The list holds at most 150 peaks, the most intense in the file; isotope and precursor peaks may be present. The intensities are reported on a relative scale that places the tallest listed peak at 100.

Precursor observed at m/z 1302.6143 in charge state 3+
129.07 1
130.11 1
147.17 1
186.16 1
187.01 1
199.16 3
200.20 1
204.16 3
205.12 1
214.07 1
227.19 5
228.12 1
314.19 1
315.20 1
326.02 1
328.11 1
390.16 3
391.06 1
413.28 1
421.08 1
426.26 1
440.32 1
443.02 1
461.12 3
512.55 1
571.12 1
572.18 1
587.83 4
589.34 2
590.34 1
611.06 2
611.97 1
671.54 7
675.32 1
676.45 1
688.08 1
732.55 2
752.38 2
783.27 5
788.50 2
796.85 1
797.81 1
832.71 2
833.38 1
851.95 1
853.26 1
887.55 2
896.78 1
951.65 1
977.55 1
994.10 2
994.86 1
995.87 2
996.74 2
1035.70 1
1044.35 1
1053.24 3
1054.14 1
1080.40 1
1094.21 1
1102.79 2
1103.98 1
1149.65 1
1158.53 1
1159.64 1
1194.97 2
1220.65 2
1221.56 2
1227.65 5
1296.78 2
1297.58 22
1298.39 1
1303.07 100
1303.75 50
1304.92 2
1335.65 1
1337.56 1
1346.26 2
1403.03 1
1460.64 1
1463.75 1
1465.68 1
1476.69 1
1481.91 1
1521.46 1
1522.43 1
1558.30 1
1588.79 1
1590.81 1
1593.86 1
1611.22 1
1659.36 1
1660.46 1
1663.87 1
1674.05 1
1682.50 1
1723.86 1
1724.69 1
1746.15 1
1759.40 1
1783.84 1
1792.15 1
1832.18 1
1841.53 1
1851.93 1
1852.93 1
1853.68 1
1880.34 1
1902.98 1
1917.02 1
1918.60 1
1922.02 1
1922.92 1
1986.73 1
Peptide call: LLVSMCQGNRDENQNVNAQQAEQDAQRLYQAGEGK
ID confidence: 99%
PTMs: none | Chemical formula: C158H257N53O59S2 | Calculated mass: 3904.8181 Da | Precursor mass error: +0.8 ppm | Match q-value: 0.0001 | Protein's organism: Xenopus laevis | Observed mass: 3904.821 Da | Residues the ladder does not order: V3-S4, M5-N13, A21-E22, Q26-R27, G32-E33
Fragment matches: 147.17 y1, 204.16 y2, 390.16 y4, 461.12 y5, 589.34 y6, 752.38 y7, 1149.65 y10, 1220.65 y11, 611.06 y11^2+, 1335.65 y12, 1463.75 y13, 732.55 y13^2+, 1663.87 y15, 995.87 y18^2+, 1053.24 y19^2+, 1102.79 y20^2+, 1227.65 y33^3+, 227.19 b2, 413.28 b4, 1460.64 b13, 1588.79 b14, 851.95 b15^2+, 994.10 b18^2+, 1521.46 b27^2+, 1659.36 b29^2+, 1851.93 b33^2+, 1880.34 b34^2+, 129.07 y1-H2O, 186.16 y2-H2O, 315.20 y3-H2O, 1783.84 b16-H2O, 199.16 a2, 1296.78 p-H2O^3+, 1221.56 y11 isotope

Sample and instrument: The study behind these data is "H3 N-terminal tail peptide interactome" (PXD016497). organism=Xenopus laevis. The sample: material: egg extract; extract: biotinylated H3.3 N-terminal tail peptide pull-down, streptavidin beads. The digesting enzyme was trypsin. Acquired on Orbitrap Fusion with HCD. Fragment tolerance: 0.5 m/z.